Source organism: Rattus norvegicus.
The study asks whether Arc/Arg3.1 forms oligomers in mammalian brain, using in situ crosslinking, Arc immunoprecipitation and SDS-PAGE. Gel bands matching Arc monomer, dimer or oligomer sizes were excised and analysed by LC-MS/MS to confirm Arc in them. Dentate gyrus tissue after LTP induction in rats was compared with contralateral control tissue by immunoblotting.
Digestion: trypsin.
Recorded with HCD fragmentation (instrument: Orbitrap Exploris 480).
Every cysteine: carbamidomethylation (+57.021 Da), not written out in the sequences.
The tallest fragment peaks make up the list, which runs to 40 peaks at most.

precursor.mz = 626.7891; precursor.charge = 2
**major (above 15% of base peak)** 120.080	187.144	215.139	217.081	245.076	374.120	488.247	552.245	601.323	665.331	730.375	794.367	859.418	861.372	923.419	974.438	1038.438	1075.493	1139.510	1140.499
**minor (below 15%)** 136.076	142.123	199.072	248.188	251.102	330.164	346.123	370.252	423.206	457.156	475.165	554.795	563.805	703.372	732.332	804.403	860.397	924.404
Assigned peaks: y8-CH4SO+ 974.438, y8+ 1038.438, y5+ 665.331, y4+ 552.245, y6+ 794.367, y6-CH4SO+ 730.375, a2+ 187.144, y7-CH4SO+ 859.418, y7+ 923.419, y4-CH4SO+ 488.247, b2+ 215.139, y9-CH4SO+ 1075.493, y9+ 1139.510, int. TD 217.081, int. DE 245.076, int. DEE 374.120, y3+ 423.206, b3+ 330.164, int. TDE 346.123, int. TD-H2O 199.072, int. TDEE 475.165
Peptide: LTDEEIEM[Oxidation]TR (confidence 0.99)
Elemental formula: C50H85N13O22S
Monoisotopic mass: 1251.5653 Da
Error: -1.3 ppm
Matched intensity: 77%
Bonds covered: 7 of 9
Taxon: Rattus norvegicus
Neutral mass: 1251.564 Da